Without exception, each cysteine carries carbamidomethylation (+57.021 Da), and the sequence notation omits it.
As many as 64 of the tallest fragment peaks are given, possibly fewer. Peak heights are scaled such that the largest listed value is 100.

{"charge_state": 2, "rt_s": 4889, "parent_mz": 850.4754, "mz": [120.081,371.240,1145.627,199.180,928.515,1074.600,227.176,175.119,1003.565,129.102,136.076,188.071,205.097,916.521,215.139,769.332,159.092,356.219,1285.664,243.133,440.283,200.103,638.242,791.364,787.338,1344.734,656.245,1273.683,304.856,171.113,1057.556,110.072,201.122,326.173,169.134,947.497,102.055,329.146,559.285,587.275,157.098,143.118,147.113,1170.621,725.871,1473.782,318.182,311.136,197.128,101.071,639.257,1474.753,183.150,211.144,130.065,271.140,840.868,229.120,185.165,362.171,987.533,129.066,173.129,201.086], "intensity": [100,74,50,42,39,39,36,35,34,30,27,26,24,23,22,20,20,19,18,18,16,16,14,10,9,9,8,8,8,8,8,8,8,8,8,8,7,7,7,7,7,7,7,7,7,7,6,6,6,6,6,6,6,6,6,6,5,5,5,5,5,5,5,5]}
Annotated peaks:
175.119	y1 +R
371.240	y3 +PV
916.521	y8
1003.565	y9 +S
1074.600	y10 +A
1145.627	y11 +A
1273.683	y12 +Q
1344.734	y13 +A
1473.782	y14 +E
227.176	b2 +LL
356.219	b3 +E
1057.556	y10-NH3
199.180	a2
169.134	internal PV-CO
197.128	internal PV
200.103	internal AQ
201.086	internal EA
201.122	internal LD-CO
205.097	internal GF
215.139	internal LE-CO
229.120	internal LD
243.133	internal LE
271.140	internal AQA
311.136	internal EAQ-H2O
318.182	internal GFL
326.173	internal LDP
329.146	internal EAQ
101.071	imm. Q
102.055	imm. E
120.081	imm. F
Putative IDs:
* LLEAQAASGFLLDPVR (99%)
Monoisotopic mass: 1698.9305 Da; Protein: Plectin (PLEC, Q15149); Species: Homo sapiens; Order taken from the database: G9-D13, P14-V15

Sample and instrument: Taxonomy: Homo sapiens. Sample details: material: liver tissue; method: LC-MS/MS, Q Exactive HF. Acquired with HCD fragmentation.